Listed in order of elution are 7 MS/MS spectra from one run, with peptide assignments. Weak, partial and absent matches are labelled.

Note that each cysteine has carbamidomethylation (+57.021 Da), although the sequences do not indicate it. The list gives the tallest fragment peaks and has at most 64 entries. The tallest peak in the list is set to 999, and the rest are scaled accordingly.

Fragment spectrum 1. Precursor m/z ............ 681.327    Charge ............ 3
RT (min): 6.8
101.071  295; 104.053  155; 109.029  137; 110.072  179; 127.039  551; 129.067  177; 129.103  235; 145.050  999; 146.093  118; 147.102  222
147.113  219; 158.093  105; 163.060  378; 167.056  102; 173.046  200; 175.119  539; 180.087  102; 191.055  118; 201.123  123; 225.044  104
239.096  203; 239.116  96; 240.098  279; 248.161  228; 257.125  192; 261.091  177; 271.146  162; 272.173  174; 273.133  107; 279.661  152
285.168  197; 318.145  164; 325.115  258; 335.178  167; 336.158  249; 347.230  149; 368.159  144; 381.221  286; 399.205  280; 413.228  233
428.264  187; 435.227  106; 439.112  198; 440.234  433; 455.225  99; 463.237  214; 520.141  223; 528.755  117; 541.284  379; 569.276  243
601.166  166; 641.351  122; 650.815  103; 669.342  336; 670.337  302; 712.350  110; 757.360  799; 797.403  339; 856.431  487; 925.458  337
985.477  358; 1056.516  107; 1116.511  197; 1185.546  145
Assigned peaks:
m/z 175.119: y1 +R
m/z 440.234: y4 +GAH
m/z 569.276: y5 +E
m/z 670.337: y6 +T
m/z 757.360: y7 +S
m/z 856.431: y8 +V
m/z 985.477: y9 +E
m/z 1116.511: y10 +M
m/z 285.168: b2 +RQ
m/z 413.228: b3 +Q
m/z 541.284: b4 +Q
m/z 271.146: b4++
m/z 669.342: b5 +Q
m/z 335.178: b5++
m/z 797.403: b6 +Q
m/z 399.205: b6++
m/z 925.458: b7 +Q
m/z 463.237: b7++
m/z 1056.516: b8 +M
m/z 528.755: b8++
m/z 1185.546: b9 +E
m/z 158.093: y1-NH3
m/z 641.351: a5
m/z 129.067: internal GA
m/z 257.125: internal QQ
m/z 261.091: internal ME
m/z 101.071: immonium Q
m/z 104.053: immonium M
m/z 110.072: immonium H
Top candidate: RQQQQQQMEVSTEGAHR picked at isotope +1
Estimated confidence: 99%
Bond coverage: 13 of 16

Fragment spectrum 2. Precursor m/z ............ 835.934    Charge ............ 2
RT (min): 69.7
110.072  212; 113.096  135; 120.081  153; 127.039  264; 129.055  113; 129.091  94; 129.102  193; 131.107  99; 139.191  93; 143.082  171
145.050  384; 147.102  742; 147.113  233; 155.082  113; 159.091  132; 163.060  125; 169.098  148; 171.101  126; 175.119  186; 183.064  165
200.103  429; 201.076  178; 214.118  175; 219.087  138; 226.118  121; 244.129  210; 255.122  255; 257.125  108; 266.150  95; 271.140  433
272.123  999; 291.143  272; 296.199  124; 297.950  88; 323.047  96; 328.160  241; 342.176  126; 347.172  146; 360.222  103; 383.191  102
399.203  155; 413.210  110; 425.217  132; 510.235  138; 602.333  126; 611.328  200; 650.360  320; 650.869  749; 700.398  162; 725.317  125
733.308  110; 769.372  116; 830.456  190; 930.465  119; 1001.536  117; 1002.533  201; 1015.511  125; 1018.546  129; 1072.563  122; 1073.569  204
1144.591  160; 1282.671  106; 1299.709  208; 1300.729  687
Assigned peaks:
m/z 147.113: y1 +K
m/z 360.222: y4 +AAA
m/z 1002.533: y12
m/z 1073.569: y13 +A
m/z 1144.591: y14 +A
m/z 200.103: b2 +AQ
m/z 271.140: b3 +A
m/z 342.176: b4 +A
m/z 413.210: b5 +A
m/z 129.102: y1-H2O
m/z 510.235: b6-NH3
Top candidate: AQAAANAAATAAAN(deam)AAAAAK
Estimated confidence: 40%
Alternative assignments: AQAAANAAATAAANAAAAAK picked at isotope +1 35%; AQAAAN(deam)AAATAAANAAAAAK 5%
A deamidated peptide is hard to tell from a heavier isotope of the unmodified one.

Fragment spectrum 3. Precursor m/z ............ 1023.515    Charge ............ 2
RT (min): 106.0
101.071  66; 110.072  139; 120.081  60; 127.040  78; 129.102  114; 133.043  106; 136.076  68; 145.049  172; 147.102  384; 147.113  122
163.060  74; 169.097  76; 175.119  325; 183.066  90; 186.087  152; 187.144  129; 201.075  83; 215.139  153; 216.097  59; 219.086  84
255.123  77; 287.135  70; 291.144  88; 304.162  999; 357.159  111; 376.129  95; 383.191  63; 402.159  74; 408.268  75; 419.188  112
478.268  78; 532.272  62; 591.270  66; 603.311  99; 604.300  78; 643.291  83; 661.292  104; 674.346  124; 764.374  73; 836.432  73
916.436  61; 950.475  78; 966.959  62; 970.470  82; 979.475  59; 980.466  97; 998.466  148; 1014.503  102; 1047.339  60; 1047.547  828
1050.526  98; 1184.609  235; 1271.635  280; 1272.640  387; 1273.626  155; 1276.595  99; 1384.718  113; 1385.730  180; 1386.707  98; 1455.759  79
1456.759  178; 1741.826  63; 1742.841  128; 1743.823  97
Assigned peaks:
m/z 175.119: y1 +R
m/z 304.162: y2 +E
m/z 419.188: y3 +D
m/z 532.272: y4 +L
m/z 603.311: y5 +A
m/z 674.346: y6 +A
m/z 1047.547: y9 +PYL
m/z 1184.609: y10 +H
m/z 1271.635: y11 +S
m/z 1384.718: y12 +L
m/z 1455.759: y13 +A
m/z 215.139: b2 +LT
m/z 661.292: b6
m/z 998.466: b9 +LSH
m/z 287.135: y2-NH3
m/z 402.159: y3-NH3
m/z 357.159: b3-H2O
m/z 643.291: b6-H2O
m/z 980.466: b9-H2O
m/z 187.144: a2
m/z 970.470: a9
m/z 1014.503: parent-NH3++
m/z 216.097: internal SQ
m/z 376.129: internal CSQ
m/z 101.071: immonium Q
m/z 110.072: immonium H
m/z 133.043: immonium C(cam)
m/z 136.076: immonium Y
m/z 1272.640: y11 iso1
m/z 1385.730: y12 iso1
m/z 1456.759: y13 iso1
Top candidate: LTCSQALSHPYLAALDER picked at isotope +1
Estimated confidence: 99%
Bond coverage: 12 of 17

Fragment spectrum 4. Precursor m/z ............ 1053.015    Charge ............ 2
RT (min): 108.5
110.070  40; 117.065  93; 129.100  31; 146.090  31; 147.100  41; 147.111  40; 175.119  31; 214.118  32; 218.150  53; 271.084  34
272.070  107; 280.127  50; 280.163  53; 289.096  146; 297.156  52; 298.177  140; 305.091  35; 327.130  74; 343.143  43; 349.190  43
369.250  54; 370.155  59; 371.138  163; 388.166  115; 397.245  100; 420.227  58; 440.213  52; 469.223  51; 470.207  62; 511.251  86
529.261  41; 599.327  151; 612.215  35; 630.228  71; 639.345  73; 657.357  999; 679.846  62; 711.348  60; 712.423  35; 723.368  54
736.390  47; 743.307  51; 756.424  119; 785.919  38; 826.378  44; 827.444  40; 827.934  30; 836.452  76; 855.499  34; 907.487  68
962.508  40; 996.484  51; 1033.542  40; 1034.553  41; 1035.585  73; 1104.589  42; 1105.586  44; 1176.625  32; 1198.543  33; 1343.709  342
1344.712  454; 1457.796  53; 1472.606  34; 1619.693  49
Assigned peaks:
m/z 175.119: y1 +R
m/z 599.327: y5
m/z 712.423: y6 +L
m/z 962.508: y8 +SY
m/z 1033.542: y9 +A
m/z 1104.589: y10 +A
m/z 1343.709: y13 +PAA
m/z 836.452: y17++
m/z 305.091: b3 +SCG
m/z 827.444: y17-H2O++
m/z 827.934: y17-NH3++
m/z 630.228: b8-H2O
m/z 743.307: b9-H2O
m/z 1034.553: y9 iso1
m/z 1105.586: y10 iso1
m/z 1344.712: y13 iso1
Top candidate: SCGAGGSALPAAAASYLPQAQR picked at isotope +1
Estimated confidence: 90%
Bond coverage: 9 of 21

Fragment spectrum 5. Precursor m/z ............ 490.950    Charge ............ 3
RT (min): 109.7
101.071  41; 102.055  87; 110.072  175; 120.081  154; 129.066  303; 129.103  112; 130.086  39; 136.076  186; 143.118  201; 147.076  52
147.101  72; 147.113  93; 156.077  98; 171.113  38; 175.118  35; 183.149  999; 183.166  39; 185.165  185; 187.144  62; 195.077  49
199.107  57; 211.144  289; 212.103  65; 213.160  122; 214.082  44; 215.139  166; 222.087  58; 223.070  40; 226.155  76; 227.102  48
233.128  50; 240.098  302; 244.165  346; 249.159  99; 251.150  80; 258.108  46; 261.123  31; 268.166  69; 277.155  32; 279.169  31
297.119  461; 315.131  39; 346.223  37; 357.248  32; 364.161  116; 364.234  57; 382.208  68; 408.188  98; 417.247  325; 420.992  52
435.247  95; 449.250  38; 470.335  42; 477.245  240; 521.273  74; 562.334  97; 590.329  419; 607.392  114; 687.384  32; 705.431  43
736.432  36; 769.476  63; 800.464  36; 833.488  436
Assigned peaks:
m/z 147.113: y1 +K
m/z 244.165: y2 +P
m/z 357.248: y3 +L
m/z 470.335: y4 +L
m/z 607.392: y5 +H
m/z 736.432: y6 +E
m/z 833.488: y7 +P
m/z 417.247: y7++
m/z 258.108: b2 +EQ
m/z 315.131: b3 +G
m/z 129.103: y1-H2O
m/z 130.086: y1-NH3
m/z 226.155: y2-H2O
m/z 240.098: b2-H2O
m/z 297.119: b3-H2O
m/z 102.055: a1
m/z 268.166: internal GLP
m/z 364.161: internal PEH
m/z 364.234: internal HLL
m/z 477.245: internal IPEH
m/z 590.329: internal PEHLL
m/z 687.384: internal PIPEHL
m/z 101.071: immonium Q
m/z 110.072: immonium H
Top candidate: EQGLPIPEHLLPK
Estimated confidence: 99%
Bond coverage: 9 of 12

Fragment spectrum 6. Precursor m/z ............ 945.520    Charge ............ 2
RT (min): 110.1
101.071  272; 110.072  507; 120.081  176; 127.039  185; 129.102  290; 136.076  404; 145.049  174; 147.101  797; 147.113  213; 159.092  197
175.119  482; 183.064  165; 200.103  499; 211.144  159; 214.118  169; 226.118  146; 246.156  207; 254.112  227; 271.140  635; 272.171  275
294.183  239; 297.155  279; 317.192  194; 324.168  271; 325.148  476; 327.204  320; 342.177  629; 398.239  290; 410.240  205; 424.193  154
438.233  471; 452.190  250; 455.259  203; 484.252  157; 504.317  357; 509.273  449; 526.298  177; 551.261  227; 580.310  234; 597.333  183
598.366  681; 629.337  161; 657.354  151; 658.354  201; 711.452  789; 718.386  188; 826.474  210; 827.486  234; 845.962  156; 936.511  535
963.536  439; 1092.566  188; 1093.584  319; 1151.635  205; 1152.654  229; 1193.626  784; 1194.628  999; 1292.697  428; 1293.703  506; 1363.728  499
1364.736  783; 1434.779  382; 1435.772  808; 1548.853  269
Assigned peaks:
m/z 175.119: y1 +R
m/z 246.156: y2 +A
m/z 317.192: y3 +A
m/z 598.366: y6 +PAL
m/z 711.452: y7 +L
m/z 826.474: y8 +D
m/z 963.536: y9 +H
m/z 1092.566: y10 +E
m/z 1193.626: y11 +T
m/z 1292.697: y12 +V
m/z 1363.728: y13 +A
m/z 1434.779: y14 +A
m/z 200.103: b2 +QA
m/z 271.140: b3 +A
m/z 342.177: b4 +A
m/z 455.259: b5 +L
m/z 526.298: b6 +A
m/z 597.333: b7 +A
m/z 254.112: b3-NH3
m/z 324.168: b4-H2O
m/z 325.148: b4-NH3
m/z 438.233: b5-NH3
m/z 509.273: b6-NH3
m/z 580.310: b7-NH3
m/z 101.071: a1
m/z 936.511: parent-NH3++
m/z 211.144: internal LP
m/z 214.118: internal AAA
m/z 327.204: internal AAAL
m/z 110.072: immonium H
m/z 1194.628: y11 iso1
m/z 1293.703: y12 iso1
m/z 1364.736: y13 iso1
m/z 1435.772: y14 iso1
Top candidate: QAAALAAVTEHDLPALAAR picked at isotope +1
Estimated confidence: 99%
Bond coverage: 15 of 18

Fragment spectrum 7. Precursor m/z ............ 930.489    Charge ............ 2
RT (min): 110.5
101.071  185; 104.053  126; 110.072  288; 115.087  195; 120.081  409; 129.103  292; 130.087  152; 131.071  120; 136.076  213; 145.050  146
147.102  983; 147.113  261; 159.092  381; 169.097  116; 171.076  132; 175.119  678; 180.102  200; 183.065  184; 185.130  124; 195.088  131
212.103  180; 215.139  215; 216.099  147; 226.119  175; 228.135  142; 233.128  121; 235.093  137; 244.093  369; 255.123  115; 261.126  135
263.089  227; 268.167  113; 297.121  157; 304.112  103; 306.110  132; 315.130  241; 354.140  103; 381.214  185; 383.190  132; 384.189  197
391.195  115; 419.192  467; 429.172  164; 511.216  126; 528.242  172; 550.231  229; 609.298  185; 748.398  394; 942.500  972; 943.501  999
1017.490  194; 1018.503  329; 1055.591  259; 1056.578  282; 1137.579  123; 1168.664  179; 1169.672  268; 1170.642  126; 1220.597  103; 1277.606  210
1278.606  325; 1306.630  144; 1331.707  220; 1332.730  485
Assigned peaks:
m/z 175.119: y1 +R
m/z 942.500: y10
m/z 1055.591: y11 +L
m/z 1168.664: y12 +L
m/z 244.093: b2 +NE
m/z 315.130: b3 +A
m/z 429.172: b4 +N
m/z 528.242: b5 +V
m/z 297.121: b3-H2O
m/z 511.216: b5-NH3
m/z 216.099: a2
m/z 212.103: internal PGG
m/z 268.167: internal LPG
m/z 136.076: immonium Y
m/z 943.501: y10 iso1
m/z 1169.672: y12 iso1
Top candidate: NEANVYLLPGGTVAAVDR picked at isotope +1
Estimated confidence: 90%
Bond coverage: 8 of 17

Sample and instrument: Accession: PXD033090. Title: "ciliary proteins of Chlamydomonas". Source species: Chlamydomonas reinhardtii. Sample details: strain: 21gr (CC-1690, mt+); genotype: wild type; material: cilia. Cleavage enzyme: trypsin. MS2 spectra: HCD, acquired on Q Exactive HF.